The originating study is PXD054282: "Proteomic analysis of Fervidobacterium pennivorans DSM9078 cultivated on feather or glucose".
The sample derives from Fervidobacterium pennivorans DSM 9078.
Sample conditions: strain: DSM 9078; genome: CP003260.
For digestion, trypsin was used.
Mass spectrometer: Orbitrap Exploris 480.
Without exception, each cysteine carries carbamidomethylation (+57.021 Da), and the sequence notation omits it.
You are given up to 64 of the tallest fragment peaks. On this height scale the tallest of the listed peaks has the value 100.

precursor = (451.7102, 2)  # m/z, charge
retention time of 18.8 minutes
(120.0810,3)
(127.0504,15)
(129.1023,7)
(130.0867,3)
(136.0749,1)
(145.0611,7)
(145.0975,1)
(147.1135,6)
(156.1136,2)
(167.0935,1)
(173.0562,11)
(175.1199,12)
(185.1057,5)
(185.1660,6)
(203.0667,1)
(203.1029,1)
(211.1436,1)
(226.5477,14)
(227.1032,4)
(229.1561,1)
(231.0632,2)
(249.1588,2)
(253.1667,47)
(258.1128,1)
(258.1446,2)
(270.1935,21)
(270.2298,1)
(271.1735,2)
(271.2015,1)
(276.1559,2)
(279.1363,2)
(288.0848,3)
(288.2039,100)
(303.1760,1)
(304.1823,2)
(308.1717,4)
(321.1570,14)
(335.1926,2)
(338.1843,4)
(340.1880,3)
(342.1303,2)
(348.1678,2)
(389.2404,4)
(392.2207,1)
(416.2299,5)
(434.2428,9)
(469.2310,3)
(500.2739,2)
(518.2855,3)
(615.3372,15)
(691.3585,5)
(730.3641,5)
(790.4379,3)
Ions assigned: 147.1135 is y1; 276.1559 is y2; 389.2404 is y3; 518.2855 is y4; 615.3372 is y5; 308.1717 is y5^2+; 730.3641 is y6; 173.0562 is b2; 288.0848 is b3; 129.1023 is y1-H2O; 130.0867 is y1-NH3; 258.1446 is y2-H2O; 500.2739 is y4-H2O; 145.0611 is a2
Best match: GDDPELEK
Certainty: almost certain, 99%
Lower-ranked matches: none close
Modified residues: none; Elemental formula: C37H59N9O17; Mass error: +3.3 ppm; Explained intensity: 20%; Backbone bonds with an ion: 6 of 7; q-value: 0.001; Protein's organism: Fervidobacterium pennivorans; Termini: one end was not made by the enzyme